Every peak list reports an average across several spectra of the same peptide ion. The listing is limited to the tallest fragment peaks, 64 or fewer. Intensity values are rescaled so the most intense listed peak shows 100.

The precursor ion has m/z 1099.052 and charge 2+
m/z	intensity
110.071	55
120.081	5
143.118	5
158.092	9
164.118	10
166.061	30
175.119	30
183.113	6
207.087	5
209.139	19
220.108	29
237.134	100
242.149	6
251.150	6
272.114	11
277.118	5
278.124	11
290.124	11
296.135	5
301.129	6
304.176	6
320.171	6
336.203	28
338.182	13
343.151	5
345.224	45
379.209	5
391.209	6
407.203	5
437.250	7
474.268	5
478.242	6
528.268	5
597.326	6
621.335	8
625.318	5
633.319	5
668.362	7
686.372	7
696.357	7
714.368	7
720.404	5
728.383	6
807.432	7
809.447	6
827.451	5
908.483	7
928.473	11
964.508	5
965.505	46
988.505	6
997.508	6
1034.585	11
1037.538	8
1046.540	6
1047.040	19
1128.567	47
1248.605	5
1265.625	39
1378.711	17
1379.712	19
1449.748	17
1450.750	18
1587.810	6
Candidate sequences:
#1 VHVM(+57.02)SHALHYGTSVFEGIR, moderate
#2 VHVMSH(+57.02)ALHYGTSVFEGIR, very weak
From protein: Branched-chain-amino-acid aminotransferase (ilvE, P0AB80)
Species: Escherichia coli
Ion assignments, taking the likeliest candidate: 110.07 -> immonium H | 120.08 -> immonium F | 158.09 -> y1-NH3 | 175.12 -> y1 | 209.14 -> a2 | 237.13 -> b2 | 251.15 -> int(LH) | 277.12 -> int(FE) | 278.12 -> int(SHA-H2O) | 296.14 -> int(SHA) | 301.13 -> int(HY) | 336.20 -> b3 | 345.22 -> y3 | 474.27 -> y4 | 621.34 -> y5 | 633.32 -> y11++ | 720.40 -> y6 | 807.43 -> y7 | 908.48 -> y8 | 965.51 -> y9 | 1128.57 -> y10 | 1248.61 -> y11-NH3 | 1265.63 -> y11 | 1378.71 -> y12 | 1379.71 -> y12 M+1 | 1449.75 -> y13 | 1450.75 -> y13 M+1

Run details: The sample was obtained from Escherichia coli. Fragmentation was done with HCD.